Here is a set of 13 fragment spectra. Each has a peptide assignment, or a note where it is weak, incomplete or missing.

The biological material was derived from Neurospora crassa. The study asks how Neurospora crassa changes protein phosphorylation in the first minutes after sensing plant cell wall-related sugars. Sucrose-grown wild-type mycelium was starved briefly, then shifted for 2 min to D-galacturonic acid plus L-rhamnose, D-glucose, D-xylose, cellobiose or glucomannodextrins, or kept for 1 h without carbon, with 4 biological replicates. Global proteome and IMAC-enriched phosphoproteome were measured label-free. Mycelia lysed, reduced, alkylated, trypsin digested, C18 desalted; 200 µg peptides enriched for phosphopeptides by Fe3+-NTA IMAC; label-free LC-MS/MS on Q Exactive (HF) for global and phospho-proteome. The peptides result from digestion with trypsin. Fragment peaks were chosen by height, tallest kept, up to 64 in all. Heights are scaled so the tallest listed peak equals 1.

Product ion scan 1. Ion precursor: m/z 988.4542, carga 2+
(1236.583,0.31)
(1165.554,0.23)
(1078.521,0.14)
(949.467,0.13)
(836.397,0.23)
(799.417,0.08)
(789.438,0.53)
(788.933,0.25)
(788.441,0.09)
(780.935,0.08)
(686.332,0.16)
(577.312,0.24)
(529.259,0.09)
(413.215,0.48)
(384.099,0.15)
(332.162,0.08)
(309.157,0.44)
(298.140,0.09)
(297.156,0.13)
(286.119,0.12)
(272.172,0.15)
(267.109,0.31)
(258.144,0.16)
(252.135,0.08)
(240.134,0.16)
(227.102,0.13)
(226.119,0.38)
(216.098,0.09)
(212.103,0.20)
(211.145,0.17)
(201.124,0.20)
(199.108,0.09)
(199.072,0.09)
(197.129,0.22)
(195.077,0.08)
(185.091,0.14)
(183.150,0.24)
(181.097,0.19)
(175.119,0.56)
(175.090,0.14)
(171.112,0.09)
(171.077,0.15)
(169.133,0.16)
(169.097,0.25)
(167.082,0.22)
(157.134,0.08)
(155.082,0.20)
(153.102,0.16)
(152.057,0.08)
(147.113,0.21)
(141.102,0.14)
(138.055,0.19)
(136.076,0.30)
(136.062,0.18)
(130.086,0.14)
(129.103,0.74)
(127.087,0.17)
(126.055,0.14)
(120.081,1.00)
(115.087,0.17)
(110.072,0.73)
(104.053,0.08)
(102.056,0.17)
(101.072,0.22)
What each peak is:
175.119: y_1
577.312: y_5
836.397: y_8
949.467: y_9
1078.521: y_10
1165.554: y_11
1236.583: y_12
529.259: b_6-H3PO4
102.056: immonium E
104.053: immonium M
Ranking:
- SSTLS[Phospho]ALASELGSDAMSIR	tentative
- S[Phospho]STLSALASELGSDAMSIR	doubtful
- SST[Phospho]LSALASELGSDAMSIR	doubtful
The peaks do not settle the modification site.
Organism: Neurospora crassa; Neutral mass: 1974.894 Da

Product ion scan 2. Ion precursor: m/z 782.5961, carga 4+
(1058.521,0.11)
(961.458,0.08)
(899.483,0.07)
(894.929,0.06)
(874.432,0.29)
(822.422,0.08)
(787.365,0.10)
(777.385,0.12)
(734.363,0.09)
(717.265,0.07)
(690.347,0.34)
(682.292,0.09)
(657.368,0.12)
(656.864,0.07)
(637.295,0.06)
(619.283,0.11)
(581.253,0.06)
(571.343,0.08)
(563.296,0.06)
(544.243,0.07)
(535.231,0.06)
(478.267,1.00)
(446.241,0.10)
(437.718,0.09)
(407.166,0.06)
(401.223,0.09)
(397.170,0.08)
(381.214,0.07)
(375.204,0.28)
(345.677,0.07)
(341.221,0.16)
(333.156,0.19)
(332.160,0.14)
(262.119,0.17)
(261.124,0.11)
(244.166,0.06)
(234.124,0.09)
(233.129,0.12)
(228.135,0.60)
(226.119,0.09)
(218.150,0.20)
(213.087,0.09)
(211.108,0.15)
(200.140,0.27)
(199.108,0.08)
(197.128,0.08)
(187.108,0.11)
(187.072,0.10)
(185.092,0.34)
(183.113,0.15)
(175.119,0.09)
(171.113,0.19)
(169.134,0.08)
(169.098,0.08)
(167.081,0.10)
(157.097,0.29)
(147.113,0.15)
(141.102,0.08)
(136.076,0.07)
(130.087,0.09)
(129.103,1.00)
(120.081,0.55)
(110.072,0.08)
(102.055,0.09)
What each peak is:
147.113: y_1
218.150: y_2
381.214: y_3
478.267: y_4
690.347: y_6
345.677: y_6++
777.385: y_7
874.432: y_8
437.718: y_8++
961.458: y_9
1058.521: y_10
228.135: b_2
375.204: b_3
446.241: b_4
129.103: y_1-H2O
130.087: y_1-NH3
211.108: b_2-NH3
200.140: a_2
157.097: int PS-CO
167.081: int PS-H2O
185.092: int PS
213.087: int PD
233.129: int PY-CO
234.124: int NF-CO
261.124: int PY
262.119: int NF
332.160: int FPS
333.156: int NFA
397.170: int PSPD
407.166: int PGHD
535.231: int PGHDGA
544.243: int PDPYA
110.072: immonium H
120.081: immonium F
136.076: immonium Y
Ranking:
- INFAKPPS[Phospho]ASNT[Phospho]PGHDGAFPSPSPDPYAK	tentative
- INFAKPPSAS[Phospho]NT[Phospho]PGHDGAFPSPSPDPYAK	tentative
- INFAKPPS[Phospho]AS[Phospho]NTPGHDGAFPSPSPDPYAK	doubtful
The peaks do not settle the modification site.
Organism: Neurospora crassa; Neutral mass: 3126.355 Da

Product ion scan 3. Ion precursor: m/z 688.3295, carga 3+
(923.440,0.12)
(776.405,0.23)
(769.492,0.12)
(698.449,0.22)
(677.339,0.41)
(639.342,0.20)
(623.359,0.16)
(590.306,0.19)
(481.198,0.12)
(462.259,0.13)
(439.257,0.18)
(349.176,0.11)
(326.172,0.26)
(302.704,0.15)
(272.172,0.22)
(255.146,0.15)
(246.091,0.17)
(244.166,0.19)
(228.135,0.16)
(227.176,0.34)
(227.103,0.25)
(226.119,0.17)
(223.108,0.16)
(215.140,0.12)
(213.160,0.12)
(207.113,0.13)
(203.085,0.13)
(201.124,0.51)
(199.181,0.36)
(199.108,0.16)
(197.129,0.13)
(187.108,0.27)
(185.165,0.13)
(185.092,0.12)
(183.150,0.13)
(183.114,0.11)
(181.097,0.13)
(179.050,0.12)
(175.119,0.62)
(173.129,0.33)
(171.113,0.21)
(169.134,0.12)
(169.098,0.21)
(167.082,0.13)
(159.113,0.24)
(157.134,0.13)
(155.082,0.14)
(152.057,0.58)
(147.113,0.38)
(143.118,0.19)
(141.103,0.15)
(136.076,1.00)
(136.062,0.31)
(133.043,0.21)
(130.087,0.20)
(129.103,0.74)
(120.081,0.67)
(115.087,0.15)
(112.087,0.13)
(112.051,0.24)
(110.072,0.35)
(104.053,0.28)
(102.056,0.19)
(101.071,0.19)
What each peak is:
147.113: y_1
698.449: y_6
769.492: y_7
187.108: b_2
129.103: y_1-H2O
130.087: y_1-NH3
169.098: b_2-H2O
159.113: a_2
102.056: immonium E
133.043: immonium C(cam)
136.076: immonium Y
Ranking:
- VSTGSTGTIS[Phospho]YC[Carbamidomethyl]APEVLIK	doubtful
- VSTGS[Phospho]TGTISYC[Carbamidomethyl]APEVLIK	doubtful
- VSTGSTGT[Phospho]ISYC[Carbamidomethyl]APEVLIK	doubtful
- VSTGSTGTISY[Phospho]C[Carbamidomethyl]APEVLIK	doubtful
The peaks do not settle the modification site.
Neutral mass: 2061.967 Da

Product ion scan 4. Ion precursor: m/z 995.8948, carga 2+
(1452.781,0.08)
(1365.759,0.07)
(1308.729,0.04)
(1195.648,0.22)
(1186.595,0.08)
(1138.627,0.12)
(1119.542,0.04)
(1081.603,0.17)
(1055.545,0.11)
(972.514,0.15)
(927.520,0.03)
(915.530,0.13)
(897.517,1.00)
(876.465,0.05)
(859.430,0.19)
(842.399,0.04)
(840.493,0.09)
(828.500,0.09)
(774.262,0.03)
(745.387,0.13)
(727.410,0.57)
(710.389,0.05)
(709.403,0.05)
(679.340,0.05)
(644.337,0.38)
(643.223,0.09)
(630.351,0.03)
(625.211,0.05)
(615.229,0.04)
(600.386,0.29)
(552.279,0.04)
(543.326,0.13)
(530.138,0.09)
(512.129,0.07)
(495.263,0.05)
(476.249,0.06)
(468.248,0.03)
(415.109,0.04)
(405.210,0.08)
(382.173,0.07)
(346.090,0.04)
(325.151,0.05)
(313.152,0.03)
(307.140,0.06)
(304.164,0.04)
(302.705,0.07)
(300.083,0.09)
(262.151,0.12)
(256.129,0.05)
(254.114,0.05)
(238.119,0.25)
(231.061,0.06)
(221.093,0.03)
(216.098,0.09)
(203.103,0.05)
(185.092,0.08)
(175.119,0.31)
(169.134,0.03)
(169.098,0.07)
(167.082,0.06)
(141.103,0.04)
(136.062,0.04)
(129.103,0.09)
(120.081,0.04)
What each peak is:
175.119: y_1
304.164: y_2
405.210: y_3
476.249: y_4
644.337: y_6
745.387: y_7
859.430: y_8
972.514: y_9
1119.542: y_10
231.061: b_2
346.090: b_3
842.399: y_8-NH3
1055.545: y_10-CH4SO
1186.595: y_11-CH4SO
415.109: b_4-H3PO4
530.138: b_5-H3PO4
643.223: b_6-H3PO4
774.262: b_7-H3PO4
313.152: int NTP
Ranking:
- DDDS[Phospho]DLMM[Oxidation]LNTPAATER	confident
Chemical formula: C75H124N21O36PS2; Error: +2.7 ppm; Explained intensity: 29%; Cleavages seen: 11 of 16; Organism: Neurospora crassa; Neutral mass: 1989.775 Da

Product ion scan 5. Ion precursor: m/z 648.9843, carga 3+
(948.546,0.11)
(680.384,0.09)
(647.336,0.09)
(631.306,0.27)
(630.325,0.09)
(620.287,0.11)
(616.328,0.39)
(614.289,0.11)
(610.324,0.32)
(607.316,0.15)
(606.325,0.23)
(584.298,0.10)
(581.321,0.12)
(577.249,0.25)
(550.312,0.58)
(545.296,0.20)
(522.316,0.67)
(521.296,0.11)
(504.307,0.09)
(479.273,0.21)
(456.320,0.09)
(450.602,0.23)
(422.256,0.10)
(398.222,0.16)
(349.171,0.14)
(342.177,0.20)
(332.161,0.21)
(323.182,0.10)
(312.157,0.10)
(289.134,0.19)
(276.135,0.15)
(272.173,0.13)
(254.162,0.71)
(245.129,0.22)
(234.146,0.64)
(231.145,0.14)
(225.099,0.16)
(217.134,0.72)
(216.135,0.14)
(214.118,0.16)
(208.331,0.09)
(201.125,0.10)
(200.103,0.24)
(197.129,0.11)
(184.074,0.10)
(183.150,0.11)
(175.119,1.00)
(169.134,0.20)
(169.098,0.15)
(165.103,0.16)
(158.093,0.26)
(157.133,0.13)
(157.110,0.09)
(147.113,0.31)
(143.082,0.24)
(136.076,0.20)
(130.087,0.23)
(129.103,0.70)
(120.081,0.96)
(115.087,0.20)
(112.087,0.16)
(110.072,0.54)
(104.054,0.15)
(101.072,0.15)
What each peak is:
175.119: y_1
272.173: y_2
581.321: y_5
680.384: y_6
521.296: y_13+++
157.110: y_1-H2O
158.093: y_1-NH3
254.162: y_2-H2O
584.298: b_10-H3PO4++
616.328: precursor-H3PO4+++
110.072: immonium H
112.087: immonium R-NH3
120.081: immonium F
Ranking:
- [Acetyl]-SSS[Phospho]PDRRPIFVATHPR	tentative
- [Acetyl]-SS[Phospho]SPDRRPIFVATHPR	doubtful
- [Acetyl]-S[Phospho]SSPDRRPIFVATHPR	doubtful
The peaks do not settle the modification site.
Organism: Neurospora crassa; Neutral mass: 1943.931 Da

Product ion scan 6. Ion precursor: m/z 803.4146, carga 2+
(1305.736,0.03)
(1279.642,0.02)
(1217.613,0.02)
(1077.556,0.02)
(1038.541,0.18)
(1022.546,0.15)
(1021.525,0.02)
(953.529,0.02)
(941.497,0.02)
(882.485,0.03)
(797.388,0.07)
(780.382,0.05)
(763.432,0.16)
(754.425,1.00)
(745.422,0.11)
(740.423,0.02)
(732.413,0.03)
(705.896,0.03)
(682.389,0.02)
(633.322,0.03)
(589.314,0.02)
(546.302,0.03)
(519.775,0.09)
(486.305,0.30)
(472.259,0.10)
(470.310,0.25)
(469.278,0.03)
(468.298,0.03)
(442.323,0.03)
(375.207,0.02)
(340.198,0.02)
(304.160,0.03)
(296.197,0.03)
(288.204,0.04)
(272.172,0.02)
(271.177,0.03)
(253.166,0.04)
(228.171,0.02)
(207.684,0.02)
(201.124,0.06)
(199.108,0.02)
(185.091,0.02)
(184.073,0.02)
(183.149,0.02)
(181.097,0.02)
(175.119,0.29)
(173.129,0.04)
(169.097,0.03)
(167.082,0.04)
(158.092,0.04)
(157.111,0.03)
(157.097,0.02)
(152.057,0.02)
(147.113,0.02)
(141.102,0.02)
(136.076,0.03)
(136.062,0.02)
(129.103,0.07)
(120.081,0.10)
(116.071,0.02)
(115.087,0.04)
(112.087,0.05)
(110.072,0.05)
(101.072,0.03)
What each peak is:
175.119: y_1
288.204: y_2
486.305: y_4
201.124: b_2
470.310: b_4
882.485: b_8
953.529: b_9
158.092: y_1-NH3
271.177: y_2-NH3
468.298: y_4-H2O
469.278: y_4-NH3
941.497: y_9-H3PO4
1038.541: y_10-H3PO4
519.775: y_10-H3PO4++
296.197: b_3-H2O
1022.546: b_10-H3PO4
173.129: a_2
754.425: precursor-H3PO4++
157.097: int PS-CO
167.082: int PS-H2O
181.097: int PT-H2O
185.091: int PS
199.108: int PT
112.087: immonium R-NH3
Ranking:
- LSLRPPSMAS[Phospho]PTIR	confident
Chemical formula: C66H117N20O22PS; Error: +2.3 ppm; Explained intensity: 65%; Cleavages seen: 7 of 13; Organism: Neurospora crassa; Neutral mass: 1604.815 Da

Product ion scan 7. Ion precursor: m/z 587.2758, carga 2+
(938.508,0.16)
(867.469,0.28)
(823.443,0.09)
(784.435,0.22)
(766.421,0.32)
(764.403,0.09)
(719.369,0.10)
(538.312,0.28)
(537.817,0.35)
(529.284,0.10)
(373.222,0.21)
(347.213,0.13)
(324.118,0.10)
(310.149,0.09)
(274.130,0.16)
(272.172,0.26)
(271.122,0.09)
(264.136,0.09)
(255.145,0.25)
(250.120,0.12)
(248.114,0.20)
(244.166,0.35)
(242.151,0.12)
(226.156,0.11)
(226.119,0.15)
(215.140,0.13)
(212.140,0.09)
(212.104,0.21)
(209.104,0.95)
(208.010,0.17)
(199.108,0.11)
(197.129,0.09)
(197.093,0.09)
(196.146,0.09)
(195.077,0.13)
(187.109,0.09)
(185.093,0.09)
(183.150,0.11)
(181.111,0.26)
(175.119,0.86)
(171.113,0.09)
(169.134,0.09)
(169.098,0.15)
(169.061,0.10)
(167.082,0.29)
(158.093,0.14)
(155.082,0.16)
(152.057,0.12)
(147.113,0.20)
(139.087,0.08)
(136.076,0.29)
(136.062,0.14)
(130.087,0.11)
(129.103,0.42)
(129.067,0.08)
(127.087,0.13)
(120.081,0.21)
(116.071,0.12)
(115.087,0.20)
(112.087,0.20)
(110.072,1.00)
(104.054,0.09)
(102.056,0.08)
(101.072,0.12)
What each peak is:
175.119: y_1
373.222: y_3
209.104: b_2
310.149: b_3
158.093: y_1-NH3
766.421: y_7-H3PO4
867.469: y_8-H3PO4
938.508: y_9-H3PO4
181.111: a_2
110.072: immonium H
112.087: immonium R-NH3
Ranking:
- HATPNLS[Phospho]PTR	leaning
- HAT[Phospho]PNLSPTR	doubtful
The peaks do not settle the modification site.
Organism: Neurospora crassa; Neutral mass: 1172.537 Da

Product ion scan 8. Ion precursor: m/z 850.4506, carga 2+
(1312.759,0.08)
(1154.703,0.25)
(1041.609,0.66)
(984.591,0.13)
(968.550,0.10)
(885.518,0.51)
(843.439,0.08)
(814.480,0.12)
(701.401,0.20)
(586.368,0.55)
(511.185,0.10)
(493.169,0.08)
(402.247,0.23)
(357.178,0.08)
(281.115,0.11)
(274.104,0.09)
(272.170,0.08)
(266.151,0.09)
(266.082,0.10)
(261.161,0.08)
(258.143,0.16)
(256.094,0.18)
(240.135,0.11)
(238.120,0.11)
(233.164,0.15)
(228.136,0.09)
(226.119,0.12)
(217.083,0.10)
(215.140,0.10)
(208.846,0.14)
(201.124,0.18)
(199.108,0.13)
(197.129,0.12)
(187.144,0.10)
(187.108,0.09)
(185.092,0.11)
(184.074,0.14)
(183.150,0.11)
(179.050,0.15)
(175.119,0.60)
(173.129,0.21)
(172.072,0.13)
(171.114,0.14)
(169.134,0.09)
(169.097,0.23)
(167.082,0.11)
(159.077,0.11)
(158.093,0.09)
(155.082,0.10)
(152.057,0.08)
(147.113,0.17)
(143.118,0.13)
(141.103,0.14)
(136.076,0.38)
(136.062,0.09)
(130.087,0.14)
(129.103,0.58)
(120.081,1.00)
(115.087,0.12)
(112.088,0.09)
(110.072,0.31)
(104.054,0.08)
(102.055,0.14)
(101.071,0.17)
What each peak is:
175.119: y_1
402.247: y_4
586.368: y_6
701.401: y_7
814.480: y_8
885.518: y_9
984.591: y_10
1041.609: y_11
1312.759: y_14
172.072: b_2
158.093: y_1-NH3
256.094: b_3-NH3
228.136: int GVA
274.104: int GTD
357.178: int DAIG
112.088: immonium R-NH3
Ranking:
- NGTDGTLGVAIDAIGAVR	confident
Chemical formula: C71H122N22O26; Error: -2.0 ppm; Explained intensity: 33%; Cleavages seen: 10 of 17; Organism: Neurospora crassa; Neutral mass: 1698.887 Da

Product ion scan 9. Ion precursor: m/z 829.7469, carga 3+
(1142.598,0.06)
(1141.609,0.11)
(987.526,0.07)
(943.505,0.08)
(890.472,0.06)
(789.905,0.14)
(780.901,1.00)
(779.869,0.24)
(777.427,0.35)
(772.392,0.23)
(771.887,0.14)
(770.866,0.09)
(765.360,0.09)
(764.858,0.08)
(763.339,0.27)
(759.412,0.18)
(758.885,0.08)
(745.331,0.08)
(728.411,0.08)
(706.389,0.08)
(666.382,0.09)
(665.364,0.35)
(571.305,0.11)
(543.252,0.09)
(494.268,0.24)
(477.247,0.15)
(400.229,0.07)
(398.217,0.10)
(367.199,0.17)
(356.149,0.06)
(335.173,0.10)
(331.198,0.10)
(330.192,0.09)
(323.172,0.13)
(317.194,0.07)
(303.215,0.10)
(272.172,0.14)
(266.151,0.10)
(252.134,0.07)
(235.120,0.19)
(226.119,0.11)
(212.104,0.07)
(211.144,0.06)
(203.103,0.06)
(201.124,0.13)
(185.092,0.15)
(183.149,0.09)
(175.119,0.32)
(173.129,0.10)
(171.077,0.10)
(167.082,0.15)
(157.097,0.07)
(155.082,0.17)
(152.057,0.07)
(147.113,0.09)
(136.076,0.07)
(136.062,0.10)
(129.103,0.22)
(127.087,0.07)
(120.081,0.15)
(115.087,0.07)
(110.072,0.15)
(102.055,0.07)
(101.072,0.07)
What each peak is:
147.113: y_1
331.198: y_3
763.339: y_7
543.252: y_10++
235.120: b_2
706.389: b_7
777.427: b_8
129.103: y_1-H2O
157.097: y_3-H2O++
665.364: y_7-H3PO4
745.331: y_7-H2O
890.472: y_9-H3PO4
987.526: y_10-H3PO4
494.268: y_10-H3PO4++
1141.609: y_12-H3PO4
571.305: y_12-H3PO4++
330.192: b_3-H2O
759.412: b_8-H2O
943.505: b_10-H2O
252.134: int PGP
266.151: int PPA
323.172: int PPQ
477.247: int PGPPQ
101.072: immonium Q
110.072: immonium H
Ranking:
- HPLLSSAAPSVTSPGPPQPPAS[Phospho]PSK	fairly confident
Chemical formula: C107H172N29O37P; Error: -0.7 ppm; Explained intensity: 40%; Cleavages seen: 7 of 24; Organism: Neurospora crassa; Neutral mass: 2486.219 Da

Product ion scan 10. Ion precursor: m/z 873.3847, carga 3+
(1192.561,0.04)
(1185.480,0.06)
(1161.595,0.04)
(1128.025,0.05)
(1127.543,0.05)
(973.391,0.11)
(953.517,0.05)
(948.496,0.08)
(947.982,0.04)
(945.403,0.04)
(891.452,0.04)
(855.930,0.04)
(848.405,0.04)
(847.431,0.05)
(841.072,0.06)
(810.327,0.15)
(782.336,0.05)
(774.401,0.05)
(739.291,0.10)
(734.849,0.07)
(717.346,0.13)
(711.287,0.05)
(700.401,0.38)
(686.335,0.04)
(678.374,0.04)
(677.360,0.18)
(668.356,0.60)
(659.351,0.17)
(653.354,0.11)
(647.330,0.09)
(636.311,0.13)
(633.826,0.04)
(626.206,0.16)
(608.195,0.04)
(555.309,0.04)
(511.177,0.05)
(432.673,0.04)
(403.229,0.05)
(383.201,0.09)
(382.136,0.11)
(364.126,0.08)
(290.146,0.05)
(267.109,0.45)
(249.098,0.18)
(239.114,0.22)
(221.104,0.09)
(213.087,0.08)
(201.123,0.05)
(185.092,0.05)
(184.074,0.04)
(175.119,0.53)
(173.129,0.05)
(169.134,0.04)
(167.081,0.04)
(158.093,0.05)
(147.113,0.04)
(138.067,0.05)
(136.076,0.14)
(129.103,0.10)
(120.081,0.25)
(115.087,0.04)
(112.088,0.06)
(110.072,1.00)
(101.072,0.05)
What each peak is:
175.119: y_1
290.146: y_2
403.229: y_3
700.401: y_6
717.346: y_12++
267.109: b_2
382.136: b_3
511.177: b_4
626.206: b_5
739.291: b_6
810.327: b_7
973.391: b_8
1185.480: b_10
158.093: y_1-NH3
555.309: y_10-H3PO4++
668.356: y_12-H3PO4++
774.401: y_14-H3PO4++
855.930: y_15-H3PO4++
891.452: y_16-H3PO4++
947.982: y_17-H3PO4++
1127.543: y_20-H3PO4++
249.098: b_2-H2O
364.126: b_3-H2O
608.195: b_5-H2O
239.114: a_2
782.336: a_7
167.081: int PS-H2O
173.129: int SL-CO
185.092: int PS
201.123: int SL
213.087: int PD
383.201: int PER
110.072: immonium H
112.088: immonium R-NH3
136.076: immonium Y
Ranking:
- HEDEDLAYPDPERPSS[Phospho]PSLLDR	fairly confident
- HEDEDLAYPDPERPS[Phospho]SPSLLDR	doubtful
The peaks do not settle the modification site.
Chemical formula: C108H165N30O44P; Error: -0.4 ppm; Explained intensity: 72%; Cleavages seen: 12 of 21; Organism: Neurospora crassa; Neutral mass: 2617.132 Da

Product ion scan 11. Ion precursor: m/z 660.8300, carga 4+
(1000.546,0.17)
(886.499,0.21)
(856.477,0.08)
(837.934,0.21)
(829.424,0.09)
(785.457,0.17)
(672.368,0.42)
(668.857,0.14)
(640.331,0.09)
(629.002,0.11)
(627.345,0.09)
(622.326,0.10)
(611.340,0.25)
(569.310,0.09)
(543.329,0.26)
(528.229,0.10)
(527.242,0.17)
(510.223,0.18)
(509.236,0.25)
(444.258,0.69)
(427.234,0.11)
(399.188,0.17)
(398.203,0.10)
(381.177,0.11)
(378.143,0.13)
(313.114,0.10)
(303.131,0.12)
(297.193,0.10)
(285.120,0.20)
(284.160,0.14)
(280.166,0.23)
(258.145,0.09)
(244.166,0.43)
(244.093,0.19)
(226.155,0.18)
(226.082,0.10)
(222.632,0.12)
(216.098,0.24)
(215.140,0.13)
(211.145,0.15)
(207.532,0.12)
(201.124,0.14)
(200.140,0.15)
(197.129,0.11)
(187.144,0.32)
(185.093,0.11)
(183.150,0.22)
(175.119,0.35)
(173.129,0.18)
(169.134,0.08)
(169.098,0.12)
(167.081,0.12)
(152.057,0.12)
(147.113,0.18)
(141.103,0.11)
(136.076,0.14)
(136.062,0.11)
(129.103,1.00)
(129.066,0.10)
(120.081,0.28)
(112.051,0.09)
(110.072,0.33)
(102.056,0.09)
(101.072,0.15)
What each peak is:
175.119: y_1
444.258: y_4
222.632: y_4++
543.329: y_5
672.368: y_6
785.457: y_7
886.499: y_8
1000.546: y_9
569.310: y_10++
244.093: b_2
427.234: y_4-NH3
837.934: y_16-H3PO4++
226.082: b_2-H2O
313.114: b_3-H2O
527.242: b_5-H2O
528.229: b_5-NH3
640.331: b_6-H2O
101.072: a_1
216.098: a_2
303.131: a_3
258.145: int SVA
284.160: int PSV
378.143: int PLS[Phospho]
102.056: immonium E
110.072: immonium H
Ranking:
- QDSLTIPLS[Phospho]PSVANHNTIEVPATR	leaning
- QDSLTIPLSPS[Phospho]VANHNTIEVPATR	doubtful
The peaks do not settle the modification site.
Organism: Neurospora crassa; Neutral mass: 2639.291 Da

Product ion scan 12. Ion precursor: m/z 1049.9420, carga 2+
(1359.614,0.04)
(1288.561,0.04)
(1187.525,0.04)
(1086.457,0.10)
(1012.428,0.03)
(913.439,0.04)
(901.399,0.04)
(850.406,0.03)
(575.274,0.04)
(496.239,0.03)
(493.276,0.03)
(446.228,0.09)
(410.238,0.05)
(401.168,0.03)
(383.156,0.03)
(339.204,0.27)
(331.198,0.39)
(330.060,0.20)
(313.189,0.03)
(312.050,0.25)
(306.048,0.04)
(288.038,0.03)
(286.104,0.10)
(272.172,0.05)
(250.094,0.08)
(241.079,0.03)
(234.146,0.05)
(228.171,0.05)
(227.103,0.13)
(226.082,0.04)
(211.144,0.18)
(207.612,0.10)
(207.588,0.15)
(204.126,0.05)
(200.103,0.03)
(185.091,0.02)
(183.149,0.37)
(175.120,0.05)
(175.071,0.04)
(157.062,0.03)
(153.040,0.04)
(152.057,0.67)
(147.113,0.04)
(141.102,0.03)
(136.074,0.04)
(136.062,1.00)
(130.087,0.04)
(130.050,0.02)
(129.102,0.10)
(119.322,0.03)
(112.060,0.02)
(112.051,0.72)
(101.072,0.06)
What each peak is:
147.113: y_1
234.146: y_2
331.198: y_3
446.228: y_4
575.274: y_5
175.071: b_2
401.168: b_4
129.102: y_1-H2O
130.087: y_1-NH3
313.189: y_3-H2O
901.399: y_8-H3PO4
1187.525: y_11-H3PO4
1288.561: y_12-H3PO4
1359.614: y_13-H3PO4
157.062: b_2-H2O
286.104: b_3-H2O
383.156: b_4-H2O
496.239: b_5-H2O
101.072: immonium Q
Ranking:
- SSEPIQATTGQS[Phospho]QEEDPSK	fairly confident
Chemical formula: C81H132N23O40P; Error: -2.1 ppm; Explained intensity: 20%; Cleavages seen: 7 of 18; Organism: Neurospora crassa; Neutral mass: 2097.869 Da

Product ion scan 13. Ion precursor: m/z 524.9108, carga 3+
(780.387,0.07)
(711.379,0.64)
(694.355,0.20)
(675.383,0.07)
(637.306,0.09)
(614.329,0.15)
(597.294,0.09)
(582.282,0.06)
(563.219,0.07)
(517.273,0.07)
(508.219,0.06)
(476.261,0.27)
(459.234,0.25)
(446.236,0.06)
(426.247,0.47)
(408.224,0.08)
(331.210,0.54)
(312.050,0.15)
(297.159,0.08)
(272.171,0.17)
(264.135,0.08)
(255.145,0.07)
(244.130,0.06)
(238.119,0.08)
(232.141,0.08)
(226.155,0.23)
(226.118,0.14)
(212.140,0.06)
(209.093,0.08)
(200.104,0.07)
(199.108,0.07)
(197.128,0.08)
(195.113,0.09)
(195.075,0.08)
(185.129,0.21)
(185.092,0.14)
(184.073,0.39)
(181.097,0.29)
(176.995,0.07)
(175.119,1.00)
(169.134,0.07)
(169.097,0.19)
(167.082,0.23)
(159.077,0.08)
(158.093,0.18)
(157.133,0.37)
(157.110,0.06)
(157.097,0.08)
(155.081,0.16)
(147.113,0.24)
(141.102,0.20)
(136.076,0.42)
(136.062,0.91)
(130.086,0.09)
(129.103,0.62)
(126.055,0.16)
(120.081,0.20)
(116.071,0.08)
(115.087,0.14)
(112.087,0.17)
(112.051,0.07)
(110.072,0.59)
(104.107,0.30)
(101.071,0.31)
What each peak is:
175.119: y_1
232.141: y_2
331.210: y_3
446.236: y_4
517.273: y_5
614.329: y_6
711.379: y_7
508.219: y_9++
185.129: b_2
157.110: y_1-H2O
158.093: y_1-NH3
597.294: y_6-NH3
694.355: y_7-NH3
459.234: y_9-H3PO4++
157.133: a_2
101.071: immonium Q
110.072: immonium H
112.087: immonium R-NH3
Ranking:
- LAQSASHS[Phospho]PPADVGR	confident
Chemical formula: C62H102N21O25P; Error: +0.8 ppm; Explained intensity: 39%; Cleavages seen: 9 of 14; Organism: Neurospora crassa; Neutral mass: 1571.711 Da